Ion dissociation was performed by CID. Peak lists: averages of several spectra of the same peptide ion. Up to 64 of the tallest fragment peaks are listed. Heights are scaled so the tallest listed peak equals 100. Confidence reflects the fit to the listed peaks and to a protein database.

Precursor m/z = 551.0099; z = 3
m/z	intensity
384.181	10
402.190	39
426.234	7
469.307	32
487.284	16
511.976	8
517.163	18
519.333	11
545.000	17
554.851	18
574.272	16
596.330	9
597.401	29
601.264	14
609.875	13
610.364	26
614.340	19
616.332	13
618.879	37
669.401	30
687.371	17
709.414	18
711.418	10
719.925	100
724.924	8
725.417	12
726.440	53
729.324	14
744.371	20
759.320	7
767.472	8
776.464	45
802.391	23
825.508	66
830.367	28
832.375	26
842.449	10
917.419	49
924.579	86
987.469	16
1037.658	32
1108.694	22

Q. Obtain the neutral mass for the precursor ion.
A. Evaluating 3 × (m/z − 1.00728) gives 1650.008 Da.

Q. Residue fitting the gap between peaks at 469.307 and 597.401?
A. The residue matching the gap of 128.094 is lysine (K), residue mass 128.095.

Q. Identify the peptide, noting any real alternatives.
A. VLTTQAIVVEKPKPK
ID confidence: firm

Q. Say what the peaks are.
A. y4 469.307, y5 597.401, y6 726.440, y7 825.508, y8 924.579, y9 1037.658, y9^2 519.333, y10 1108.694, y10^2 554.851, y11^2 618.879, y12^2 669.401, y13^2 719.925, y14^2 776.464, b6 614.340, y11-H2O^2 609.875, y11-NH3^2 610.364, y13-NH3^2 711.418, b6-H2O 596.330, b7-H2O 709.414, parent-H2O^3 545.000, int(TTQA) 402.190

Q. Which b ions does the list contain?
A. b6.

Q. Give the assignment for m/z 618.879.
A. Ion y11^2 is the peak at m/z 618.879: the last 11 residues (QAIVVEKPKPK), charge 2+.

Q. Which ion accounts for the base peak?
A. For m/z 719.925, the assignment is y13^2: the last 13 residues (TTQAIVVEKPKPK), charge 2+.

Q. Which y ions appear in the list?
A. y4, y5, y6, y7, y8, y9, y10, y11, y12, y13 and y14.